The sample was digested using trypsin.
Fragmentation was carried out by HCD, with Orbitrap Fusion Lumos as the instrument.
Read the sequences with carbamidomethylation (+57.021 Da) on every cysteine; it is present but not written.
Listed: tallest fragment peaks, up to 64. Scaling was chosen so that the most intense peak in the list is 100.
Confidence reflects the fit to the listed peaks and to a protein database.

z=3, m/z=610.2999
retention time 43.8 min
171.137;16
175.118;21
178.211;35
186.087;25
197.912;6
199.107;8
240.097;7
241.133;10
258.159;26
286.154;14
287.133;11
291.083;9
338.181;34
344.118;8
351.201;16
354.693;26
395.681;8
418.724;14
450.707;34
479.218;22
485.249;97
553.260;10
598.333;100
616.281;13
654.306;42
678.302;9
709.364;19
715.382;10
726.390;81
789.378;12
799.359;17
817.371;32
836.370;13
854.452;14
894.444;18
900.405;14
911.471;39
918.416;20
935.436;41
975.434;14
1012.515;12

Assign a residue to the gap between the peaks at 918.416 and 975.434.
The spacing comes out at 57.018. That corresponds to glycine (G), residue mass 57.021.

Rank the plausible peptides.
- TPGPVSDYTGQQIFYR [99%]

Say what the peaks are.
175.12 (y(1)); 186.09 (GQ internal); 199.11 (b(2)); 287.13 (TGQ internal); 338.18 (y(2)); 351.20 (PGPV internal); 485.25 (y(3)); 553.26 (PGPVSD internal); 598.33 (y(4)); 654.31 (b(7)); 709.36 (y(5)-NH3); 726.39 (y(5)); 789.38 (a(8)); 799.36 (b(8)-H2O); 817.37 (b(8)); 854.45 (y(6)); 894.44 (y(7)-NH3); 900.41 (b(9)-H2O); 911.47 (y(7)); 918.42 (b(9)); 975.43 (b(10)); 1012.52 (y(8))

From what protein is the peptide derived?
Delta(24)-sterol reductase (MSMEG_6283, A0R5R4), residues 232 to 247.

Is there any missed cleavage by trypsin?
Missed cleavages: none.

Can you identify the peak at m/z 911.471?
Ion: y(7). m/z: 911.471. Corresponds to the last 7 residues (GQQIFYR), charge 1+.